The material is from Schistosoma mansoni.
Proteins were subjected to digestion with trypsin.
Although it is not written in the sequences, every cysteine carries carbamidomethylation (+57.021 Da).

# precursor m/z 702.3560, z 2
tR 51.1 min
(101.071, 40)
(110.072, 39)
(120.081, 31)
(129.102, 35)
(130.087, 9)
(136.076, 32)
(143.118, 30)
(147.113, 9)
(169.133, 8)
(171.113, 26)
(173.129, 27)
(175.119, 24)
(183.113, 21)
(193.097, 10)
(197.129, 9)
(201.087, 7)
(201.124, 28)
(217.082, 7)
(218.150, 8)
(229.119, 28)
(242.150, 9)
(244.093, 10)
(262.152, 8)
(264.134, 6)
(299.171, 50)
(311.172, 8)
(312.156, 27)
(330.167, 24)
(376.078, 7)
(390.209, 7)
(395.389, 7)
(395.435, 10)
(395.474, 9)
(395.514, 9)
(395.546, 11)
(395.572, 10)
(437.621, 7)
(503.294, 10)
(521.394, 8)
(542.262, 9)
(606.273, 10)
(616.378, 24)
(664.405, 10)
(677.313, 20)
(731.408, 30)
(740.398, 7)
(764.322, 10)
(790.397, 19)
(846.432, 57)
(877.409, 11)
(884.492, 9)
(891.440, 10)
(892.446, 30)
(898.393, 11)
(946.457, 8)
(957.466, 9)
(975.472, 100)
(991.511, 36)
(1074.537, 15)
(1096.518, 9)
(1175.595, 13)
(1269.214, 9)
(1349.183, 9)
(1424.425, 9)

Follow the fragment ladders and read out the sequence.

A neutral mass of 1402.697 Da follows from the precursor at m/z 702.3560 with charge 2+.

The y series goes from the C-terminus, and its starting value is water plus a proton (19.018):
y1 175.119: +156.101 = R
y2 262.152: +87.033 = S
y3 390.209: +128.057 = Q
y4 503.294: +113.085 = L/I
y5 616.378: +113.084 = L/I
y6 731.408: +115.030 = D
y7 846.432: +115.024 = D
y8 975.472: +129.040 = E
y9 1074.537: +99.065 = V
y10 1175.595: +101.058 = T
Interval from the last y ion to the full peptide (MH+): 228.11 = maybe D + L/I, or E + V, or M + P; order not shown

The b series goes from the N-terminus, and its starting value is a proton (1.007):
b2 229.119: +228.112 = maybe D + L/I, or E + V, or M + P; order not shown
b3 330.167: +101.048 = T

These singly charged ions give only part of the sequence: [228.112 Da]TVEDDLLQSR. Any L could be I.

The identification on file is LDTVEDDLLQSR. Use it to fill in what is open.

LD weighs 228.111, for the gap of 228.112.
The whole peptide comes to 1402.694 Da, against 1402.697 measured.

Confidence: 99%
Peak assignments:
* 175.12 = y1
* 262.15 = y2
* 390.21 = y3
* 503.29 = y4
* 616.38 = y5
* 731.41 = y6
* 846.43 = y7
* 975.47 = y8
* 1074.54 = y9
* 1175.60 = y10
* 229.12 = b2
* 330.17 = b3
* 957.47 = y8-18
* 312.16 = b3-18
* 201.12 = a2
* 101.07 = immonium Q
Probably co-isolated: GIQLVTLATNEDK [z=2] - y1 147.11, b2 171.11, b3 299.17, y5 606.27, y6 677.31, y7 790.40, y8 891.44